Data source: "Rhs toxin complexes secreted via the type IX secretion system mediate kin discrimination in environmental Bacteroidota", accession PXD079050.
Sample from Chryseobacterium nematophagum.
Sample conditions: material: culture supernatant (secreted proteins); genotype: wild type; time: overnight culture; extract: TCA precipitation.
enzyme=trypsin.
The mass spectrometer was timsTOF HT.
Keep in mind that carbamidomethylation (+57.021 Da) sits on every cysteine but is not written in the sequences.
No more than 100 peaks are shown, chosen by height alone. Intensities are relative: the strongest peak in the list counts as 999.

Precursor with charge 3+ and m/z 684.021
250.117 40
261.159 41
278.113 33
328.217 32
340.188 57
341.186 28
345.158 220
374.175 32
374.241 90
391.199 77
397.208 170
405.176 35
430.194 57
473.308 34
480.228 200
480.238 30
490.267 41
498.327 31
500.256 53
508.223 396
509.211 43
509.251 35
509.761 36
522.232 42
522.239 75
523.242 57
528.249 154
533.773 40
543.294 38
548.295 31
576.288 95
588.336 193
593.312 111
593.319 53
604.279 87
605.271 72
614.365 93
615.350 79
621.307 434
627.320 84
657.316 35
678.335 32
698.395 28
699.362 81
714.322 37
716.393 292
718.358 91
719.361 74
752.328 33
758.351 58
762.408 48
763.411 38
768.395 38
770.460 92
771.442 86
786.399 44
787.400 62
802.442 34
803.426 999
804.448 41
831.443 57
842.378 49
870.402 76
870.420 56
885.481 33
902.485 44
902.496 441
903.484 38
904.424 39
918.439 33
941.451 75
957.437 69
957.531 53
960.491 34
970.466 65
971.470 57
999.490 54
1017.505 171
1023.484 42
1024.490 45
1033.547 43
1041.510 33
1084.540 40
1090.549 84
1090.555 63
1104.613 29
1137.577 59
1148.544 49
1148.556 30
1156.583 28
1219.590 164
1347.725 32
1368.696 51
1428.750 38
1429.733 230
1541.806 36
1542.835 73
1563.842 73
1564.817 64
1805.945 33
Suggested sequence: MVNYIPIEGMVSQN(+0.98)VLNK
Match probability: 0.99
PTMs: deamidation on N14; Elemental formula: C90H148N22O28S2; Calculated mass: 2049.0275 Da; Explained intensity: 64%; Backbone bonds with an ion: 14 of 17; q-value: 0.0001; Precursor neutral mass: 2049.041 Da
Fragment matches: 803.426 y7, 902.496 y8, 621.307 b5, 508.223 b4, 716.393 y6, 1429.733 y13, 345.158 b3, 480.228 a4, 588.336 y5, 1017.505 b9, 397.208 int. PIEG, 1219.590 y11, 528.249 int. PIEGM, 593.312 a5, 718.358 b6, 374.241 y3, 604.279 b5-NH3, 627.320 int. PIEGMV, 699.362 y6-NH3, 391.199 int. NYI, 719.361 b6 M+1, 1542.835 y14, 1090.555 y10, 430.194 int. VSQN(+0.98), 340.188 int. PIE, 831.443 b7, 999.490 b9-H2O, 1148.544 b10, 786.399 y7-NH3, 1033.547 y9, 261.159 y2, 490.267 int. VNYI, 250.117 int. NY-CO, 473.308 y4, 960.491 b8, 278.113 int. NY, 678.335 precursor-NH3^3+